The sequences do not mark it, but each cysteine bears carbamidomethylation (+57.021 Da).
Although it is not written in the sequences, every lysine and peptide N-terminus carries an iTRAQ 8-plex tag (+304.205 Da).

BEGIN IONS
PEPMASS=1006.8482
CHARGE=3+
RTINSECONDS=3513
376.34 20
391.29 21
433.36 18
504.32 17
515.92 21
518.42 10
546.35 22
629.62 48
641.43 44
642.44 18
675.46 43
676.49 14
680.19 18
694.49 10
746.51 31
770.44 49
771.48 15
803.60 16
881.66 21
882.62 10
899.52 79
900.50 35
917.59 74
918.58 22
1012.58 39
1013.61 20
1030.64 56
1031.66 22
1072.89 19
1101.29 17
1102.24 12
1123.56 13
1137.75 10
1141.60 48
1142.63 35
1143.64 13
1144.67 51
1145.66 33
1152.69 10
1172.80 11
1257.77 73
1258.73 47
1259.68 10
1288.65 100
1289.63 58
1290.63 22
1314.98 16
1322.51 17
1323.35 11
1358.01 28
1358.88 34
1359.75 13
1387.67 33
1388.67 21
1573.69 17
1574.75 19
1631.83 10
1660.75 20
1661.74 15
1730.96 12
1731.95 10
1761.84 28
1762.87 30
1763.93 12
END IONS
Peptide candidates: {"AGIEAGNINITSGEVFEIEEHISER": "99%"}
Chemical formula: C123[13C]7H208N35[15N]O46
Precursor mass error: -0.7 ppm
Intensity explained: 86%
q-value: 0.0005
Observed mass: 3017.523 Da
Interpreted peaks: 391.29 = y3, 504.32 = y4, 641.43 = y5, 770.44 = y6, 899.52 = y7, 1012.58 = y8, 1141.60 = y9, 1288.65 = y10, 1387.67 = y11, 694.49 = y11(2+), 1573.69 = y13, 1660.75 = y14, 1761.84 = y15, 881.66 = y15(2+), 1172.80 = y21(2+), 1322.51 = y24(2+), 376.34 = b1, 433.36 = b2, 546.35 = b3, 675.46 = b4, 746.51 = b5, 803.60 = b6, 917.59 = b7, 1030.64 = b8, 515.92 = b8(2+), 1144.67 = b9, 1257.77 = b10, 629.62 = b10(2+), 680.19 = b11(2+), 1631.83 = b14, 1730.96 = b15, 1314.98 = b22(2+), 1123.56 = y9-H2O, 518.42 = a3, 642.44 = y5+i, 676.49 = b4+i, 771.48 = y6+i, 900.50 = y7+i, 918.58 = b7+i, 1031.66 = b8+i, 1142.63 = y9+i, 1145.66 = b9+i, 1258.73 = b10+i, 1289.63 = y10+i, 1388.67 = y11+i, 1574.75 = y13+i, 1661.74 = y14+i, 1731.95 = b15+i, 1762.87 = y15+i

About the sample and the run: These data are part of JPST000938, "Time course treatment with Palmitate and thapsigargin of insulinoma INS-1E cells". Source organism: Rattus rattus. Experimental condition: material: INS-1E insulinoma cells; strain: INS-1E. Digest: trypsin. Instrument used: LTQ Orbitrap Velos. Fragmentation used: CID. Fragments were measured at unit resolution, so match them within 0.5 m/z.